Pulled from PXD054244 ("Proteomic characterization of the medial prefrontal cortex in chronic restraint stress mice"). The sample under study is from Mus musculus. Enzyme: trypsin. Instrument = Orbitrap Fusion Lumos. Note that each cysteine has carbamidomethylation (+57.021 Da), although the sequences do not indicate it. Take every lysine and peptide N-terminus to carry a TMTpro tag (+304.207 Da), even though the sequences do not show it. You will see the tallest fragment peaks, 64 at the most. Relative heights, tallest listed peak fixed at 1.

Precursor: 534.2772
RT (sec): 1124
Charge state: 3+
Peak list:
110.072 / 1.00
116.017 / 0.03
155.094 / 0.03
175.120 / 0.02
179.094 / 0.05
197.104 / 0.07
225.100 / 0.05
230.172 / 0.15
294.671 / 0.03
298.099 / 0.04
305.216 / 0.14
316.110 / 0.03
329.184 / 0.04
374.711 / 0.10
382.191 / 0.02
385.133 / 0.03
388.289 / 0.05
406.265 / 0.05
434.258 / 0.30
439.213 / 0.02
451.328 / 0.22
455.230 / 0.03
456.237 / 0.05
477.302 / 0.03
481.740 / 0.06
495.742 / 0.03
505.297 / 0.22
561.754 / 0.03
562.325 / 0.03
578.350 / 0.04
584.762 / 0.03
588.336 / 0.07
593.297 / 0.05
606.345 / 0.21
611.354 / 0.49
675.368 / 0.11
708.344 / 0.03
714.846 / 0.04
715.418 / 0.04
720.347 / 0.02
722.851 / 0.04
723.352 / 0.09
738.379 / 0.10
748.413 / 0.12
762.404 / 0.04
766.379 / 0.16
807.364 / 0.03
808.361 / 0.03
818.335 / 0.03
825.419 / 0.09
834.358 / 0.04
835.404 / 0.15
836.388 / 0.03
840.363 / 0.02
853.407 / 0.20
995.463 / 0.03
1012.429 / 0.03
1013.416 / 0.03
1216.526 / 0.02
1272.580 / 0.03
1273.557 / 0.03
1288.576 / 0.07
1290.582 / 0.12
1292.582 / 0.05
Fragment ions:
451.328 → y(1)
611.354 → y(2)
748.413 → y(3)
374.711 → y(3)++
434.258 → b(1)
505.297 → b(2)
606.345 → b(3)
766.379 → b(4)
853.407 → b(5)
495.742 → b(6)++
588.336 → b(3)-H2O
835.404 → b(5)-H2O
406.265 → a(1)
477.302 → a(2)
578.350 → a(3)
738.379 → a(4)
825.419 → a(5)
197.104 → internal-SH-CO
225.100 → internal-SH
298.099 → internal-HC
385.133 → internal-CSH
110.072 → Imm-H
305.216 → whole tag
Peptide: EATCSHCK - 99%
Modified residues: only the fixed ones
Elemental formula: C53[13C]14H111N15[15N]4O21S2
Calculated mass: 1599.7994 Da
Bond coverage: 7 of 7
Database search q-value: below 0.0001
Protein match: TNF receptor-associated factor 3 (Traf3, Q60803)
Protein's organism: Mus musculus
Precursor neutral mass: 1599.810 Da
Order taken from the database: none